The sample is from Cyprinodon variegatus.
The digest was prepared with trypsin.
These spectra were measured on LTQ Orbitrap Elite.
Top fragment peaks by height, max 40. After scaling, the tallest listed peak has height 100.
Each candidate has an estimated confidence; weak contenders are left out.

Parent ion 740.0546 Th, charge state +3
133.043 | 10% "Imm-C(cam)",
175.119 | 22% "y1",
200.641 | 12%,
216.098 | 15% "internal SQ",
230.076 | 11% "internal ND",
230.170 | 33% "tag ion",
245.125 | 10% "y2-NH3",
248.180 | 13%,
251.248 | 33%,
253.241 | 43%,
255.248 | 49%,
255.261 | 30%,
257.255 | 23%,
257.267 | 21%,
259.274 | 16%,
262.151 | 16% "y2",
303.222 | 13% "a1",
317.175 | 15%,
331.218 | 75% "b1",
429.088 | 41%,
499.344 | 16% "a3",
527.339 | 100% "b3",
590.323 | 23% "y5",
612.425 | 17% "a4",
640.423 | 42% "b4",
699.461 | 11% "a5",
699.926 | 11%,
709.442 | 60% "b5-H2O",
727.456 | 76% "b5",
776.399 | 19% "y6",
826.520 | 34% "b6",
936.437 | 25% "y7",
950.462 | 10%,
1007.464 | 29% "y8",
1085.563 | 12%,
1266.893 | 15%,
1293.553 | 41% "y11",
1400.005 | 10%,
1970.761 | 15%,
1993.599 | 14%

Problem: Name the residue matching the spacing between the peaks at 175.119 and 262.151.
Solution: Between the peaks lies a gap of 87.032, matching serine (S), for which the residue mass is 87.032.

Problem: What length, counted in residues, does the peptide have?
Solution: It has 18 residues.

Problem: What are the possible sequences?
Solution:
1) [TMT6plex]-TPVISVVGNDAC[Carbamidomethyl]WSQISR [very high]

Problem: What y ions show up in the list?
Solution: y1, y2, y5, y6, y7, y8 and y11.

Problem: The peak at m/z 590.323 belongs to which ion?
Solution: The ion at m/z 590.323 is y5, corresponding to the last 5 residues (SQISR), charge 1+.